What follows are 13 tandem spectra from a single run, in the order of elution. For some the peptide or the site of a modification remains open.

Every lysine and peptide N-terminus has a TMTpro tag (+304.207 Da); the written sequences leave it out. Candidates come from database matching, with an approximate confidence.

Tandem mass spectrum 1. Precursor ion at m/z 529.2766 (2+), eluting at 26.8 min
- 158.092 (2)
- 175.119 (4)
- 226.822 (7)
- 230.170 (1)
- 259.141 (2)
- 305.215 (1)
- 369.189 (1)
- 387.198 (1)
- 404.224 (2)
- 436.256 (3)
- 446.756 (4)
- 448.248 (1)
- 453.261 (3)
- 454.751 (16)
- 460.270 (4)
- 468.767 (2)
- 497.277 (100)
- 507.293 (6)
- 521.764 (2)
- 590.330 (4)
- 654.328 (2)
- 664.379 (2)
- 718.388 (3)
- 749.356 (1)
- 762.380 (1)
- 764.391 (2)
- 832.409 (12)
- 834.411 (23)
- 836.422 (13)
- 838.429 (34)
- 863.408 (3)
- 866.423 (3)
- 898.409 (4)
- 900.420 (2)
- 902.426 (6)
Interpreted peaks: 175.119 -> y(1) +R, 404.224 -> y(4) +ASA, 436.256 -> b(1) +M, 654.328 -> b(3) +M[Oxidation]A, 158.092 -> y(1)-NH3, 387.198 -> y(4)-NH3, 590.330 -> b(3)-CH4SO, 497.277 -> precursor-CH4SO^2, 305.215 -> tag ion
Best hit: MM[Oxidation]AASAR
Probability correct: 75%
Close rivals: M[Oxidation]MAASAR - 10%

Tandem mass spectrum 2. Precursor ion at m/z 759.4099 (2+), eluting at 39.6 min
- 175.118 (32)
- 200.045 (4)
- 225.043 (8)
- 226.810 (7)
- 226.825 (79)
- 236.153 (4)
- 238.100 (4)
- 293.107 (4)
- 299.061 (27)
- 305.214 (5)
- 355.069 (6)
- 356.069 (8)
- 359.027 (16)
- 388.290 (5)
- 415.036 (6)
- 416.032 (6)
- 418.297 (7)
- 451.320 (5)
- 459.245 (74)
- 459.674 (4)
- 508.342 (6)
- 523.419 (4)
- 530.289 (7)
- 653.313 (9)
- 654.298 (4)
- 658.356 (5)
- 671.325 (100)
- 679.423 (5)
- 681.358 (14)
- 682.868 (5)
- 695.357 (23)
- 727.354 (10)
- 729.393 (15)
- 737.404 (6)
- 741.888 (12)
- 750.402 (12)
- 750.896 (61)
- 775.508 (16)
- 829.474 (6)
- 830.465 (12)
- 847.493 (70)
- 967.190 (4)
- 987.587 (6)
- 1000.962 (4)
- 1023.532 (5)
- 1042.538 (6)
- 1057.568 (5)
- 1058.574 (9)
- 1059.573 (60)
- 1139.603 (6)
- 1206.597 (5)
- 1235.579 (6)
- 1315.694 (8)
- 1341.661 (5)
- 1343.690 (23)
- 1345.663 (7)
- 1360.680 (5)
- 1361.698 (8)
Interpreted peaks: 175.118 -> y(1) +R, 459.245 -> y(3) +FH, 671.325 -> y(5) +PD, 418.297 -> b(1) +L, 847.493 -> b(5), 1059.573 -> b(7) +PD, 530.289 -> b(7)^2, 1343.690 -> b(9) +FH, 653.313 -> y(5)-H2O, 654.298 -> y(5)-NH3, 830.465 -> b(5)-NH3, 1042.538 -> b(7)-NH3, 750.402 -> precursor-H2O^2, 750.896 -> precursor-NH3^2, 305.214 -> tag ion
Best hit: LTGRDPDFHR
Probability correct: 90%
Calculated mass: 1516.8071 Da; Cleavages seen: 4 of 9

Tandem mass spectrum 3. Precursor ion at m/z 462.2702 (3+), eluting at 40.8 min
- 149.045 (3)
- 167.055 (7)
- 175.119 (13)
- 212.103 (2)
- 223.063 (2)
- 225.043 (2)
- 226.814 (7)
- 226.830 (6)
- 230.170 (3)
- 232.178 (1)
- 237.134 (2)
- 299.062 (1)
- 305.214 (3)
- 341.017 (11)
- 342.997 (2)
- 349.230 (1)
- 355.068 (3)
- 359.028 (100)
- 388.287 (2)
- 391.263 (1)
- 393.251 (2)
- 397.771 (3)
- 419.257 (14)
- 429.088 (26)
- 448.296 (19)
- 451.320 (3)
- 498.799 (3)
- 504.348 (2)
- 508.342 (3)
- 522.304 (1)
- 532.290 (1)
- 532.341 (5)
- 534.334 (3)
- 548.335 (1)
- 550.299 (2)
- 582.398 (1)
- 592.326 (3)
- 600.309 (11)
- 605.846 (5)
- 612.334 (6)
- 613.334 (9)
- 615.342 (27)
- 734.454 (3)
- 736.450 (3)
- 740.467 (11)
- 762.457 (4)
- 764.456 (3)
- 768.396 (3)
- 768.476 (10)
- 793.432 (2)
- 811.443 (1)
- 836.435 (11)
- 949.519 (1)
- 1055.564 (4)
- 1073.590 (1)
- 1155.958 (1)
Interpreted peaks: 175.119 -> y(1) +R, 600.309 -> y(5), 419.257 -> b(1) +N, 532.341 -> b(2) +L, 393.251 -> b(4)^2 +PR, 498.799 -> b(6)^2 +PN, 548.335 -> b(7)^2 +V, 605.846 -> b(8)^2 +D, 836.435 -> y(7)-NH3, 949.519 -> y(8)-NH3, 391.263 -> a(1), 504.348 -> a(2), 305.214 -> tag ion
Best hit: NLPRPNVDR
Probability correct: 99%
Calculated mass: 1383.7907 Da; Cleavages seen: 6 of 8

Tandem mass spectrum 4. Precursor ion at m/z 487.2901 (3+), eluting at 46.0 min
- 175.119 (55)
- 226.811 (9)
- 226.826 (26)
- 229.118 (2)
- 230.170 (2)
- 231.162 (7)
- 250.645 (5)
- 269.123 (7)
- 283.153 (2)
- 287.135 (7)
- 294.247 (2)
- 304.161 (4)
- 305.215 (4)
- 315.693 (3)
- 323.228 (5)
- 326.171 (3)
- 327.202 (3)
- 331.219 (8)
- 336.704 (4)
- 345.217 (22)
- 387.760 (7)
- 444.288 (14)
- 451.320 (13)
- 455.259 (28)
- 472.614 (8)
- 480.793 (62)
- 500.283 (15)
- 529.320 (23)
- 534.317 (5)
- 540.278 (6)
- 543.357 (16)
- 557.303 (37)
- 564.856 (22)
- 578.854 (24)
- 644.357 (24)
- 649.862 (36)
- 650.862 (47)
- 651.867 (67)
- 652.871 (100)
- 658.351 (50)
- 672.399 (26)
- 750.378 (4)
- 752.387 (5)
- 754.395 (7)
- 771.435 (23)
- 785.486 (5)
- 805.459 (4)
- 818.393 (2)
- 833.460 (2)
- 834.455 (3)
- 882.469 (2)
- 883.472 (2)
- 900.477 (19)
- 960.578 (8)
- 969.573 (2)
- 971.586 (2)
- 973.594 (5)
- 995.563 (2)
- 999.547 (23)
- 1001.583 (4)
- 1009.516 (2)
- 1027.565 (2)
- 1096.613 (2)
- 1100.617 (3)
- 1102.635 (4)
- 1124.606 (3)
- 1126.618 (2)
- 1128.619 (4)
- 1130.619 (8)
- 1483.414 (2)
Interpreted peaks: 175.119 -> y(1) +R, 304.161 -> y(2) +E, 500.283 -> y(4) +PV, 250.645 -> y(4)^2, 557.303 -> y(5) +G, 658.351 -> y(6) +T, 771.435 -> y(7) +I, 900.477 -> y(8) +E, 999.547 -> y(9) +V, 231.162 -> b(1)^2 +R, 345.217 -> b(3)^2 +VE, 960.578 -> b(6) +ITG, 480.793 -> b(6)^2, 529.320 -> b(7)^2 +P, 578.854 -> b(8)^2 +V, 287.135 -> y(2)-NH3, 540.278 -> y(5)-NH3, 882.469 -> y(8)-H2O, 543.357 -> b(2)-NH3, 672.399 -> b(3)-NH3, 336.704 -> b(3)-NH3^2, 785.486 -> b(4)-NH3, 229.118 -> internal VE, 326.171 -> internal PVE, 305.215 -> tag ion, 883.472 -> y(8)-H2O isotope
Best hit: RVEITGPVER
Probability correct: 99%
Calculated mass: 1458.8479 Da; Cleavages seen: 9 of 9

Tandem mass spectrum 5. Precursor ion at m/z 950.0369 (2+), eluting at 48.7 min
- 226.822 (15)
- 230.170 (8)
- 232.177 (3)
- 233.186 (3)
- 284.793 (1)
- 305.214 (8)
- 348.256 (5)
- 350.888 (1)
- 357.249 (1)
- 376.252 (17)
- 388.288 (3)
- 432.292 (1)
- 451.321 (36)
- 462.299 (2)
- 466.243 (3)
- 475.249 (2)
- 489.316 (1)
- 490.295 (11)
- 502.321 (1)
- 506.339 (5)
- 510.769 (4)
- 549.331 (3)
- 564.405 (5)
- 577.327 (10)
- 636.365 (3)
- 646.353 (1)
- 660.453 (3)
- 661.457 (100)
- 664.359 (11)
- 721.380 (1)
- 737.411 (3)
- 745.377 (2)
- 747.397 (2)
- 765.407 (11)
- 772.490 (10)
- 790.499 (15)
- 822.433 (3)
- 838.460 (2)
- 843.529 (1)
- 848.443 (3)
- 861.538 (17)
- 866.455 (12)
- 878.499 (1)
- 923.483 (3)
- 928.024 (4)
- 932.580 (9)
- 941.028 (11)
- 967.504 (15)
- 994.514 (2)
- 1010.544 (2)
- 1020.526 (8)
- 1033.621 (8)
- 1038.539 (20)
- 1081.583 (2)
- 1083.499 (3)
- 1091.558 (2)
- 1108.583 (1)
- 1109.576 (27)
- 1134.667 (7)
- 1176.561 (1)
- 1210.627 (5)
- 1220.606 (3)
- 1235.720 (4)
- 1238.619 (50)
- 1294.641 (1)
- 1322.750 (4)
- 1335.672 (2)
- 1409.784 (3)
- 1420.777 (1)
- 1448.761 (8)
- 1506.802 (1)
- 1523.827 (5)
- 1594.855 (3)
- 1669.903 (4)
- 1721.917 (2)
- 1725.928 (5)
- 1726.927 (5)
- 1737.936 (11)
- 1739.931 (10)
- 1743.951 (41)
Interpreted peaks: 451.321 -> y(1) +K, 564.405 -> y(2) +L, 661.457 -> y(3) +P, 790.499 -> y(4) +E, 861.538 -> y(5) +A, 932.580 -> y(6) +A, 1033.621 -> y(7) +T, 1134.667 -> y(8) +T, 1235.720 -> y(9) +T, 1322.750 -> y(10) +S, 1409.784 -> y(11) +S, 1523.827 -> y(12) +N, 376.252 -> b(1) +A, 490.295 -> b(2) +N, 577.327 -> b(3) +S, 664.359 -> b(4) +S, 765.407 -> b(5) +T, 866.455 -> b(6) +T, 967.504 -> b(7) +T, 1038.539 -> b(8) +A, 1109.576 -> b(9) +A, 1238.619 -> b(10) +E, 1335.672 -> b(11) +P, 1448.761 -> b(12) +L, 772.490 -> y(4)-H2O, 843.529 -> y(5)-H2O, 1506.802 -> y(12)-NH3, 646.353 -> b(4)-H2O, 747.397 -> b(5)-H2O, 848.443 -> b(6)-H2O, 1020.526 -> b(8)-H2O, 1091.558 -> b(9)-H2O, 1220.606 -> b(10)-H2O, 348.256 -> a(1), 462.299 -> a(2), 549.331 -> a(3), 636.365 -> a(4), 737.411 -> a(5), 838.460 -> a(6), 1010.544 -> a(8), 1081.583 -> a(9), 1210.627 -> a(10), 941.028 -> precursor-H2O^2, 305.214 -> tag ion
Best hit: ANSSTTTAAEPLK
Probability correct: 99%
Calculated mass: 1898.0606 Da; Cleavages seen: 12 of 12

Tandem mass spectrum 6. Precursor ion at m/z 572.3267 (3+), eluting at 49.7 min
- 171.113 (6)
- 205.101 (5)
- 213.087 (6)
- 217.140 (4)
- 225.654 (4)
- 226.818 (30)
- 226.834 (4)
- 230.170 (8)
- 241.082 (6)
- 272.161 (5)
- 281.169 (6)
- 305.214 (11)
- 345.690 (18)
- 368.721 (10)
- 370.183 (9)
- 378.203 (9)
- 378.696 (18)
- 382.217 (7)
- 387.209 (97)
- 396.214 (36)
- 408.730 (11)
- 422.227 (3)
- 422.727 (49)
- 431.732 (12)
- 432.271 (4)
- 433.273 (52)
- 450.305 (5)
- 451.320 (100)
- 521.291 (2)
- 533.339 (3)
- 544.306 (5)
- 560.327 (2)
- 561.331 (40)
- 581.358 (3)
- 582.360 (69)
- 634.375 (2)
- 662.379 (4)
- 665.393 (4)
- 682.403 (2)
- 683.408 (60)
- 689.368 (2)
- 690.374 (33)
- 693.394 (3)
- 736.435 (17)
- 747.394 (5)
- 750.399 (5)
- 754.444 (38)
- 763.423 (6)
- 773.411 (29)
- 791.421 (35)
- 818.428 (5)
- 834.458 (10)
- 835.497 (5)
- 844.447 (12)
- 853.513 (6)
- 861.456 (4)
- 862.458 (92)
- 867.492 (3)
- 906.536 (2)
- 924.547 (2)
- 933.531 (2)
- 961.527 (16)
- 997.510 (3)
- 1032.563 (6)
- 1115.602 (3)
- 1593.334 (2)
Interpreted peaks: 451.320 -> y(1) +K, 582.360 -> y(2) +M, 683.408 -> y(3) +T, 754.444 -> y(4) +A, 853.513 -> y(5) +V, 924.547 -> y(6) +A, 433.273 -> b(1) +Q, 561.331 -> b(2) +Q, 690.374 -> b(3) +E, 791.421 -> b(4) +T, 862.458 -> b(5) +A, 961.527 -> b(6) +V, 1032.563 -> b(7) +A, 665.393 -> y(3)-H2O, 736.435 -> y(4)-H2O, 368.721 -> y(4)-H2O^2, 835.497 -> y(5)-H2O, 906.536 -> y(6)-H2O, 544.306 -> b(2)-NH3, 773.411 -> b(4)-H2O, 844.447 -> b(5)-H2O, 1115.602 -> b(8)-H2O, 533.339 -> a(2), 662.379 -> a(3), 763.423 -> a(4), 834.458 -> a(5), 933.531 -> a(6), 171.113 -> internal AV, 272.161 -> internal TAV, 305.214 -> tag ion
Best hit: QQETAVATMK
Probability correct: 99%
Calculated mass: 1713.9581 Da; Cleavages seen: 9 of 9

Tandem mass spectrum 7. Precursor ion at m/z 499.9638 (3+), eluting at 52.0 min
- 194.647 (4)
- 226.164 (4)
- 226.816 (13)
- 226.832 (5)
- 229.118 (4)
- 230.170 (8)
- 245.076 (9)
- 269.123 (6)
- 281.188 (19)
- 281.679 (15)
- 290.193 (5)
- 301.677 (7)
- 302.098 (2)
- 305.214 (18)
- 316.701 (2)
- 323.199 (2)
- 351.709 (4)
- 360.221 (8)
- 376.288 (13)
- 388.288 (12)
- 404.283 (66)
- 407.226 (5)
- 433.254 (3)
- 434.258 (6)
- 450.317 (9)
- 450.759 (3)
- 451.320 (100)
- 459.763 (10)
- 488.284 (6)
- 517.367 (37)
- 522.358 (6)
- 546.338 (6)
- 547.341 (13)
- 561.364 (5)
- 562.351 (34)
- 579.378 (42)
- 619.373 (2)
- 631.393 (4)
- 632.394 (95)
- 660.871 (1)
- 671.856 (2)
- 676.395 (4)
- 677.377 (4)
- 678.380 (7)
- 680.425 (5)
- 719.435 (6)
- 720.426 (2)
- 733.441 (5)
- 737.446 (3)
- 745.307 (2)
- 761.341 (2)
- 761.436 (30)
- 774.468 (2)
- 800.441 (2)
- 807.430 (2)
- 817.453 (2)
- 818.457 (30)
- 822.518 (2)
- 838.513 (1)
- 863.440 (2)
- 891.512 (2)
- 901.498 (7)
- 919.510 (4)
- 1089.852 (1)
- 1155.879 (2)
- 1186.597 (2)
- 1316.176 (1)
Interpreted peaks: 451.320 -> y(1) +K, 226.164 -> y(1)^2, 579.378 -> y(2) +Q, 290.193 -> y(2)^2, 680.425 -> y(3) +T, 737.446 -> y(4) +G, 404.283 -> b(1) +V, 517.367 -> b(2) +L, 632.394 -> b(3) +D, 761.436 -> b(4) +E, 818.457 -> b(5) +G, 919.510 -> b(6) +T, 561.364 -> y(2)-H2O, 562.351 -> y(2)-NH3, 281.679 -> y(2)-NH3^2, 719.435 -> y(4)-H2O, 720.426 -> y(4)-NH3, 360.221 -> y(4)-H2O^2, 800.441 -> b(5)-H2O, 901.498 -> b(6)-H2O, 376.288 -> a(1), 733.441 -> a(4), 891.512 -> a(6), 229.118 -> internal LD, 245.076 -> internal DE, 302.098 -> internal DEG, 305.214 -> tag ion
Best hit: VLDEGTQK
Probability correct: 99%
Calculated mass: 1496.8696 Da; Cleavages seen: 7 of 7

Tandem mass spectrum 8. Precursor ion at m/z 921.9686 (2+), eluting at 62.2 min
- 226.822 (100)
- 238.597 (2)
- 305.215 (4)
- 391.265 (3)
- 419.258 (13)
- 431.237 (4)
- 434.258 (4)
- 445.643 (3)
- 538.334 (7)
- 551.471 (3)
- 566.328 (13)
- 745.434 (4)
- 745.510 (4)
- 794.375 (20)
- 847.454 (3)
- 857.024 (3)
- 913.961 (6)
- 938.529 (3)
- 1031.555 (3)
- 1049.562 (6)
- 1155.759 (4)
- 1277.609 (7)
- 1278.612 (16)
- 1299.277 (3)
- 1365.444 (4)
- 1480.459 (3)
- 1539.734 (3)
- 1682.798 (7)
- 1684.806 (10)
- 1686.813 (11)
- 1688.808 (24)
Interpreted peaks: 431.237 -> y(3) +QQR, 794.375 -> y(6) +YAE, 1277.609 -> y(11), 419.258 -> b(1) +N, 566.328 -> b(2) +F, 1049.562 -> b(7), 1031.555 -> b(7)-H2O, 391.265 -> a(1), 538.334 -> a(2), 305.215 -> tag ion
Best hit: NFPGTLDYAEQQR
Probability correct: 90%
Calculated mass: 1841.9233 Da; Cleavages seen: 4 of 12

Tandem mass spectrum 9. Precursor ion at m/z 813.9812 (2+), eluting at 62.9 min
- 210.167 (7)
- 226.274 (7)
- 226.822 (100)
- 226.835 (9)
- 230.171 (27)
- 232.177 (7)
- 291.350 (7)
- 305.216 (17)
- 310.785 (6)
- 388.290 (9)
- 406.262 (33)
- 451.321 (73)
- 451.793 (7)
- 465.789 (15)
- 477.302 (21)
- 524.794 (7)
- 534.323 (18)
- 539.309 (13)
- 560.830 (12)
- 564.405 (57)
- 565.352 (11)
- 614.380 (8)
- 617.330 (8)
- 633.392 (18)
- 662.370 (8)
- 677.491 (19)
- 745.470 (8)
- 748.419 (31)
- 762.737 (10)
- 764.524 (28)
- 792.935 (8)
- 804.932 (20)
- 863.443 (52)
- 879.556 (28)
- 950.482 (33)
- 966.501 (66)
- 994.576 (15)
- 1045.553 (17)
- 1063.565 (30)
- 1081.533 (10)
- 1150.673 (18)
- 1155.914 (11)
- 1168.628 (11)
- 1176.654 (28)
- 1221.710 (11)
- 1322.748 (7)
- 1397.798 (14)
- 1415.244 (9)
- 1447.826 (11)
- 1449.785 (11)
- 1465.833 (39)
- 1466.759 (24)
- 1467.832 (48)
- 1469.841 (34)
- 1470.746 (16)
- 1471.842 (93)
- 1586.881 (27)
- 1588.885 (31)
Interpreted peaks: 451.321 -> y(1) +K, 564.405 -> y(2) +L, 677.491 -> y(3) +I, 764.524 -> y(4) +S, 879.556 -> y(5) +D, 994.576 -> y(6) +D, 1150.673 -> y(8) +GV, 1221.710 -> y(9) +A, 406.262 -> b(1) +T, 477.302 -> b(2) +A, 534.323 -> b(3) +G, 633.392 -> b(4) +V, 748.419 -> b(5) +D, 863.443 -> b(6) +D, 950.482 -> b(7) +S, 1063.565 -> b(8) +I, 1176.654 -> b(9) +L, 1045.553 -> b(8)-H2O, 305.216 -> tag ion
Best hit: TAGVDDSILK
Probability correct: 99%
Calculated mass: 1625.9485 Da; Cleavages seen: 9 of 9

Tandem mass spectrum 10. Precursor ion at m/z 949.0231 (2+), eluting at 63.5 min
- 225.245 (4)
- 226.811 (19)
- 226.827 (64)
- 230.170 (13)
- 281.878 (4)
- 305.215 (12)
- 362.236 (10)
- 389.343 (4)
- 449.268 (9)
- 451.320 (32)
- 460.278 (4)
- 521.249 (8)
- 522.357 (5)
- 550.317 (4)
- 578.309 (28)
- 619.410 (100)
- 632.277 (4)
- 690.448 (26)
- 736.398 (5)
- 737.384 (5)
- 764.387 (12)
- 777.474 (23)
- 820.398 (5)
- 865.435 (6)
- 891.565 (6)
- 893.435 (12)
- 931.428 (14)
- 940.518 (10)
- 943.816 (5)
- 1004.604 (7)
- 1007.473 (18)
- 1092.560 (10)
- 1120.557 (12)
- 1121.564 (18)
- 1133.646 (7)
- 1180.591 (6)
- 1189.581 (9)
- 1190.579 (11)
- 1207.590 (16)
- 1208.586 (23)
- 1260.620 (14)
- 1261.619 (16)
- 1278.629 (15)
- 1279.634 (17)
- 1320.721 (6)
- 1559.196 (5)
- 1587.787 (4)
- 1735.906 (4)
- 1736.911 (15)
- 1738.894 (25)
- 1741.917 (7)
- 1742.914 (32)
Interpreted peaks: 451.320 -> y(1) +K, 522.357 -> y(2) +A, 619.410 -> y(3) +P, 690.448 -> y(4) +A, 777.474 -> y(5) +S, 1004.604 -> y(7) +NL, 1133.646 -> y(8) +E, 362.236 -> b(1) +G, 449.268 -> b(2) +S, 578.309 -> b(3) +E, 764.387 -> b(4) +W, 893.435 -> b(5) +E, 1007.473 -> b(6) +N, 1120.557 -> b(7) +L, 1207.590 -> b(8) +S, 1278.629 -> b(9) +A, 1189.581 -> b(8)-H2O, 1260.620 -> b(9)-H2O, 550.317 -> a(3), 736.398 -> a(4), 865.435 -> a(5), 1092.560 -> a(7), 305.215 -> tag ion, 1190.579 -> b(8)-H2O isotope, 1208.586 -> b(8) isotope, 1261.619 -> b(9)-H2O isotope, 1279.634 -> b(9) isotope
Best hit: GSEWENLSAPAK
Probability correct: 99%
Calculated mass: 1896.0238 Da; Cleavages seen: 11 of 11

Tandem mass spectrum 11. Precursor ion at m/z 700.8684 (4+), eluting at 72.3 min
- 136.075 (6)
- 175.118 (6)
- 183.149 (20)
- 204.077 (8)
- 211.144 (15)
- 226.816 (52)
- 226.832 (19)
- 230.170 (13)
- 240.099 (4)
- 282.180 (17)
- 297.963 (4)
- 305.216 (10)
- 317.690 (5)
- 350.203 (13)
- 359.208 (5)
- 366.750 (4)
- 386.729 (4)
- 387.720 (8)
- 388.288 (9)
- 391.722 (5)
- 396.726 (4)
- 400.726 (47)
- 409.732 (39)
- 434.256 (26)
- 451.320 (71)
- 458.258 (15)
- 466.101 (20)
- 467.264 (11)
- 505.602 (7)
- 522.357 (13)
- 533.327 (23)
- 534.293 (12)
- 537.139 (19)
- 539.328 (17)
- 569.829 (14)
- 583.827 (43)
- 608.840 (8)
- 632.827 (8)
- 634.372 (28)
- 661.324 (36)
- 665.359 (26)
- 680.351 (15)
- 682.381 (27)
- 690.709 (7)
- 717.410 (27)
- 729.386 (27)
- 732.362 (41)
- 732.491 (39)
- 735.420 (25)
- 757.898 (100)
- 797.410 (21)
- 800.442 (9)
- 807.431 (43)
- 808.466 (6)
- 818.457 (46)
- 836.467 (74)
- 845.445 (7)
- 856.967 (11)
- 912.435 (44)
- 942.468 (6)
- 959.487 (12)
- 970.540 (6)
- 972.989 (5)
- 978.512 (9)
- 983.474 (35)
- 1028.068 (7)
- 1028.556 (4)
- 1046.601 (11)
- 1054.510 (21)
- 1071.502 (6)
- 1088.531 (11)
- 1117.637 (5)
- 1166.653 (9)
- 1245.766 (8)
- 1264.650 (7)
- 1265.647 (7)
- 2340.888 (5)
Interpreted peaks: 175.118 -> y(1) +R, 661.324 -> y(6), 732.362 -> y(7) +A, 845.445 -> y(8) +L, 959.487 -> y(9) +N, 1088.531 -> y(10) +E, 534.293 -> b(6)^2, 1166.653 -> b(7) +V, 583.827 -> b(7)^2, 665.359 -> b(8)^2 +Y, 729.386 -> b(9)^2 +Q, 757.898 -> b(10)^2 +G, 807.431 -> b(11)^2 +V, 856.967 -> b(12)^2 +V, 978.512 -> b(14)^2 +EN, 942.468 -> y(9)-NH3, 1071.502 -> y(10)-NH3, 136.075 -> Y immonium, 305.216 -> tag ion
Best hit: RYVESQVYQGVVENLASEQAAR
Probability correct: 99%
Calculated mass: 2799.4476 Da; Cleavages seen: 12 of 21

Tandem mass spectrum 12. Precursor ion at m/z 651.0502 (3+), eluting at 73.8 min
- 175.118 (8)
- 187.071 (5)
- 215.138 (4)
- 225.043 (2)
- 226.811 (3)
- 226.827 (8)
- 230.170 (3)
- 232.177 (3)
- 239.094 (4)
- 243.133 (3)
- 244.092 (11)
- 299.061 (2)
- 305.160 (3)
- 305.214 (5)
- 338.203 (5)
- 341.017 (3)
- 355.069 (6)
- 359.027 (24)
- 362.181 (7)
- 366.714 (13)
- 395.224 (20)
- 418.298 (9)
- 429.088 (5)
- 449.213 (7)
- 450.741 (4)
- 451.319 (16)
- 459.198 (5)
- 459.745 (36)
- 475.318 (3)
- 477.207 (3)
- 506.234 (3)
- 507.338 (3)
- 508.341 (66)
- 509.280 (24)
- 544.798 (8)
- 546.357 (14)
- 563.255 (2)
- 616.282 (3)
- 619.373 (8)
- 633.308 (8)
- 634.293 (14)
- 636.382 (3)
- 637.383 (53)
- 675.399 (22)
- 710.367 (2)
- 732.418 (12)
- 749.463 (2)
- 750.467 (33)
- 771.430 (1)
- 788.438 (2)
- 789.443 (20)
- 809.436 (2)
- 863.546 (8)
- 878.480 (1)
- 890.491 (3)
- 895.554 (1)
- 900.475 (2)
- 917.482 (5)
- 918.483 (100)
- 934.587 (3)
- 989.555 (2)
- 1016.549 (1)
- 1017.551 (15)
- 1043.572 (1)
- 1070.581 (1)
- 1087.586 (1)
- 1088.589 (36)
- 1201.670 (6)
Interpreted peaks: 451.319 -> y(1) +K, 508.341 -> y(2) +G, 637.383 -> y(3) +E, 750.467 -> y(4) +I, 863.546 -> y(5) +I, 934.587 -> y(6) +A, 418.298 -> b(1) +L, 475.318 -> b(2) +G, 546.357 -> b(3) +A, 675.399 -> b(4) +E, 732.418 -> b(5) +G, 789.443 -> b(6) +G, 918.483 -> b(7) +E, 1017.551 -> b(8) +V, 1088.589 -> b(9) +A, 1201.670 -> b(10) +I, 619.373 -> y(3)-H2O, 771.430 -> b(6)-H2O, 900.475 -> b(7)-H2O, 1070.581 -> b(9)-H2O, 890.491 -> a(7), 989.555 -> a(8), 187.071 -> internal EG, 215.138 -> internal IE-CO, 243.133 -> internal IE, 244.092 -> internal EGG, 305.214 -> tag ion
Best hit: LGAEGGEVAIIEGK
Probability correct: 99%
Calculated mass: 1950.1283 Da; Cleavages seen: 13 of 13

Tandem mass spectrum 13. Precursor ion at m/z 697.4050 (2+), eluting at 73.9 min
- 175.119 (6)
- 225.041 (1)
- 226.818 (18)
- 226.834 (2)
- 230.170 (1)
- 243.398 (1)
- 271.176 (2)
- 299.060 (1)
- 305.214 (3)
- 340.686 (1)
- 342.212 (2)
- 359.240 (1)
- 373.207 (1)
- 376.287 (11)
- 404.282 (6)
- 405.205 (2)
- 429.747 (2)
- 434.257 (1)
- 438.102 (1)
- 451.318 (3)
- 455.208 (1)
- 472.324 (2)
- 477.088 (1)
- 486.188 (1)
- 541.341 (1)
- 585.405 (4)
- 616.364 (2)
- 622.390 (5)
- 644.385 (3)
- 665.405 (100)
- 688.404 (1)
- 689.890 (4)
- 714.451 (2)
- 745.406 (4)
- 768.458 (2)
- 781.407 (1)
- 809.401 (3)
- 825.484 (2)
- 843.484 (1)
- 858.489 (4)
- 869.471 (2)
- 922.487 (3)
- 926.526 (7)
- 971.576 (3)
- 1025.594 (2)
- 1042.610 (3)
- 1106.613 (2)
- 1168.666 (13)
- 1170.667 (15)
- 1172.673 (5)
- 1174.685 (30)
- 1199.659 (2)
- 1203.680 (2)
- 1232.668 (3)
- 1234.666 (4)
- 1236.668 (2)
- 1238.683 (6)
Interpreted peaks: 175.119 -> y(1) +R, 359.240 -> y(3) +AL, 472.324 -> y(4) +L, 585.405 -> y(5) +I, 714.451 -> y(6) +E, 843.484 -> y(7) +E, 404.282 -> b(1) +V, 809.401 -> b(4) +M[Oxidation]EE, 922.487 -> b(5) +I, 1106.613 -> b(7) +LA, 271.176 -> y(2)-NH3, 342.212 -> y(3)-NH3, 825.484 -> y(7)-H2O, 926.526 -> y(8)-CH4SO, 616.364 -> b(3)-CH4SO, 745.406 -> b(4)-CH4SO, 858.489 -> b(5)-CH4SO, 971.576 -> b(6)-CH4SO, 1042.610 -> b(7)-CH4SO, 376.287 -> a(1), 781.407 -> a(4), 665.405 -> precursor-CH4SO^2, 688.404 -> precursor-H2O^2, 305.214 -> tag ion
Best hit: VM[Oxidation]EEILALR
Probability correct: 99%
Calculated mass: 1392.7971 Da; Cleavages seen: 8 of 8

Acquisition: Digestion enzyme: trypsin. Analysis was carried out on Orbitrap Fusion Lumos.